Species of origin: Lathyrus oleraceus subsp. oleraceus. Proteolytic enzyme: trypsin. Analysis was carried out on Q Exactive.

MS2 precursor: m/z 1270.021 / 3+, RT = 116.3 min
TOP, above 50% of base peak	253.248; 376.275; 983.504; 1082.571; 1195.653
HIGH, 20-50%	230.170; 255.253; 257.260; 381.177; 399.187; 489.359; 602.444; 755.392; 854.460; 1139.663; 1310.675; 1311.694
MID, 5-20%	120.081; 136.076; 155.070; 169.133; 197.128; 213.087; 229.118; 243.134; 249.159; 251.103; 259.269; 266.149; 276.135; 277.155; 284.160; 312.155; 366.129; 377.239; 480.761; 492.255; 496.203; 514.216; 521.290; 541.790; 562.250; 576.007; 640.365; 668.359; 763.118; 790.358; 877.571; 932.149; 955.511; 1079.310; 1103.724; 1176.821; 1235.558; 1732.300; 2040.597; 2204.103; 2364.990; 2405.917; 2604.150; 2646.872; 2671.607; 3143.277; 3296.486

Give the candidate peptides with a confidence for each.
* [TMT6plex]-FGSFSVEVIDPVSDYLELLETVFDFQLIK[TMT6plex] (very strong)

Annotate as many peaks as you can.
120.08 immonium F | 136.08 immonium Y | 169.13 internal-PV-CO | 197.13 internal-PV | 213.09 internal-DP | 229.12 internal-VE | 230.17 whole tag | 243.13 internal-LE | 249.16 internal-YL-CO | 266.15 internal-PVS-H2O | 276.14 internal-FQ | 277.16 internal-YL | 284.16 internal-PVS | 312.16 internal-DPV | 366.13 internal-SDY | 376.28 y1 | 377.24 b1 | 399.19 internal-DPVS | 489.36 y2 | 521.29 b3 | 562.25 internal-PVSDY | 602.44 y3 | 640.37 a4 | 668.36 b4 | 755.39 b5 | 854.46 b6 | 877.57 y5 | 955.51 a7 | 983.50 b7 | 1082.57 b8 | 1139.66 y7 | 1195.65 b9 | 1310.68 b10

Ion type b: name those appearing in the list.
b1, b3, b4, b5, b6, b7, b8, b9 and b10.

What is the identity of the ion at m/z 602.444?
Ion: y3. m/z: 602.444. Corresponds to the last 3 residues (LIK), charge 1+.